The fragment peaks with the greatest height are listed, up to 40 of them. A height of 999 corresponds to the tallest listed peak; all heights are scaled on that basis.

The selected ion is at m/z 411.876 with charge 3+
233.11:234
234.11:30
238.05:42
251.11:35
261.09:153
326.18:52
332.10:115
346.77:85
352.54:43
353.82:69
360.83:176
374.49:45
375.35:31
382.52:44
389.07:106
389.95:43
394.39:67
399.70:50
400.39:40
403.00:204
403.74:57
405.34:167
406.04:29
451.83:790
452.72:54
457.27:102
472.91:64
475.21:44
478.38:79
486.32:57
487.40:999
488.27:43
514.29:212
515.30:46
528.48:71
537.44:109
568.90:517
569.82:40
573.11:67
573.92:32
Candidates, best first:
- PYAPGPHGPGQR (0.99)
PTMs: none; Chemical formula: C55H80N18O15; Intensity explained: 68%; Cleavages seen: 7 of 11; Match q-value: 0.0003; Protein: Small ribosomal subunit protein uS4 (rpsD, P21466); Residues: 30-41; Organism: Bacillus subtilis; Neutral mass: 1232.606 Da; Stretches of unproven order: P4-G5, P9-R12
Ion assignments: 487.40 -> y_10²⁺ | 451.83 -> y_9²⁺ | 568.90 -> y_11²⁺ | 233.11 -> a_2 | 514.29 -> y_5 | 360.83 -> b_7²⁺ | 261.09 -> b_2 | 332.10 -> b_3 | 389.07 -> b_8²⁺ | 457.27 -> y_4 | 486.32 -> b_5 | 326.18 -> y_6²⁺ | 515.30 -> y_5 M+1

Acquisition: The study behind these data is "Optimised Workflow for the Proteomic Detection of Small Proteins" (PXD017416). Source species: Bacillus subtilis subsp. subtilis str. 168. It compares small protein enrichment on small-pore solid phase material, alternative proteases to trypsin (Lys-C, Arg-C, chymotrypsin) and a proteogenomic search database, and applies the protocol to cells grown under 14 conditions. The sample: strain: 168 trp+; material: cells (intracellular proteins); extract: Arg-C digest; method: LTQ Orbitrap Elite, CID. Proteins were digested with trypsin. The fragments were produced by CID. Fragment masses are of low resolution, good to about 0.5 m/z.